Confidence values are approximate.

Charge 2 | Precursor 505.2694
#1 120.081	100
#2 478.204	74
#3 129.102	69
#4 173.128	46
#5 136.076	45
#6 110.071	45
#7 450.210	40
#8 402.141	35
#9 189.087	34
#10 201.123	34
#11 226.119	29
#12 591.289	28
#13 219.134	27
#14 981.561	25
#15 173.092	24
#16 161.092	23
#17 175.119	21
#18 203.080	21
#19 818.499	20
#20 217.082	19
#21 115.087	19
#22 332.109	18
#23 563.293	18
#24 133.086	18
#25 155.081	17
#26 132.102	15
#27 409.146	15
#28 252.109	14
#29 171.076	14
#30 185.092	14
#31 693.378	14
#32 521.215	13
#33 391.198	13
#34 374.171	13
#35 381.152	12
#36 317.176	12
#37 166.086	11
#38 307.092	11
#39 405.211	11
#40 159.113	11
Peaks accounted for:
y1	132.102
y2	219.134
y7++	405.211
b2	201.123
a2	173.128
imm(H)	110.071
Candidate: ISPENHISL (strong)
Mods: none; Elemental formula: C44H72N12O15; Precursor error: +0.2 ppm; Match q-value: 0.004; From protein: Interferon-inducible double-stranded RNA-dependent protein kinase activator A (PRKRA, O75569); Organism: Homo sapiens; Neutral mass: 1008.524 Da; Order not fixed by the main ion series: I1-S2, P3-I7

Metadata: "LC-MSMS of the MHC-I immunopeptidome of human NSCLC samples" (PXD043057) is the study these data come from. Source organism: Homo sapiens. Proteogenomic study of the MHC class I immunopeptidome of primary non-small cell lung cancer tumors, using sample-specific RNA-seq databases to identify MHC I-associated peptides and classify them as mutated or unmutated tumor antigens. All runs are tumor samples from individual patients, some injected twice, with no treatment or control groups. Conditions of this sample: material: lung tumor tissue; clinical group: non-small cell lung carcinoma; extract: MHC class I immunoprecipitation (W6/32), eluted peptides. The peptides were analyzed without enzymatic digestion. These spectra were measured on orbitrap.